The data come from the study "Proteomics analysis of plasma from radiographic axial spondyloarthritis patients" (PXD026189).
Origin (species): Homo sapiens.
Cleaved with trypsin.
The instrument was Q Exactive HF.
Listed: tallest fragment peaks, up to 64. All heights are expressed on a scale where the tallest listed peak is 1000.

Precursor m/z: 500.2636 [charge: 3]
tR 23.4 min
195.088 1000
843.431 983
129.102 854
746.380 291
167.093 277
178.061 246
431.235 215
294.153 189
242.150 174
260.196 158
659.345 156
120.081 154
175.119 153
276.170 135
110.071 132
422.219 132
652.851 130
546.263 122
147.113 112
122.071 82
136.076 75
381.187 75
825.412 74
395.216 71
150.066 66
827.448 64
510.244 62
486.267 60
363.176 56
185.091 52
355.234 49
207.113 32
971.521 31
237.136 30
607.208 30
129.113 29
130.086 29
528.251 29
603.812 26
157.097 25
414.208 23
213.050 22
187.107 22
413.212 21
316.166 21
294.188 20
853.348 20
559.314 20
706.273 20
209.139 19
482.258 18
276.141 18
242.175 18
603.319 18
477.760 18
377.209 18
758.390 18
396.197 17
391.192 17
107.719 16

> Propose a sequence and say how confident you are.
GHVSFKPSLDQQR
Confidence: 99%

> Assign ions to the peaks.
195.088 = b2+, 843.431 = y7+, 746.380 = y6+, 167.093 = a2+, 431.235 = y3+, 294.153 = b3+, 659.345 = y5+, 120.081 = imm F, 175.119 = y1+, 276.170 = int(FK), 110.071 = imm H, 422.219 = y7++, 652.851 = y11++, 546.263 = y4+, 381.187 = b4+, 825.412 = y7-H2O+, 510.244 = b5-H2O+, 486.267 = y8++, 363.176 = b4-H2O+, 185.091 = int(PS), 971.521 = y8+, 237.136 = int(HV), 129.113 = imm R, 528.251 = b5+, 157.097 = int(PS-CO), 414.208 = y3-NH3+, 187.107 = int(VS), 413.212 = y7-H2O++, 209.139 = int(HV-CO), 603.319 = y10++, 377.209 = b7++

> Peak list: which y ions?
y1, y3, y4, y5, y6, y7, y8, y10 and y11.

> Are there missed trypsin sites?
No, none.

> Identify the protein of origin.
Inter-alpha-trypsin inhibitor heavy chain H3 (ITIH3, Q06033), residues 222 to 234.

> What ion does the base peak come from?
It is b2+ at m/z 195.088: the first 2 residues (GH), charge 1+.